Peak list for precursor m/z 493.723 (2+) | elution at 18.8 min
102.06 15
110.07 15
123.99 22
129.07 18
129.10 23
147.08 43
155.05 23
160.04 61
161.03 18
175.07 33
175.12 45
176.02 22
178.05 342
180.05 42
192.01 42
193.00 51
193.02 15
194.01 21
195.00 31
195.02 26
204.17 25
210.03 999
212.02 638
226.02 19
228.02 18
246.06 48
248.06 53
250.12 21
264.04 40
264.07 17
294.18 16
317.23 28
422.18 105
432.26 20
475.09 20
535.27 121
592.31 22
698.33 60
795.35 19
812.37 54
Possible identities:
1. SSNYLSC(cam)R, probability 90%
Molecular formula: C39H63N13O15S | Explained intensity: 15% | Bonds covered: 5 of 7 | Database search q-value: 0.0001 | From protein: Probable helicase senataxin (SETX, Q7Z333) | Species: Homo sapiens | Precursor neutral mass: 985.431 Da
Annotated peaks: {"y1": 175.12, "y3": 422.18, "y4": 535.27, "y5": 698.33, "y6": 812.37, "b2": 175.07, "y6-NH3": 795.35, "a2": 147.08}

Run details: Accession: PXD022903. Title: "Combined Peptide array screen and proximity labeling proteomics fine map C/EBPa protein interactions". The specimen is from Homo sapiens. NB4 cells grown with 1 mM biotin and doxycycline for 24 h, RIPA lysis, neutravidin-agarose pulldown, LysC/trypsin digestion, C18 stage tips; Easy-nLC1200, 2 h C18 gradient, Q Exactive HF-X, DDA top20, label-free quantification. Digestion: trypsin. Fragmentation mode: HCD.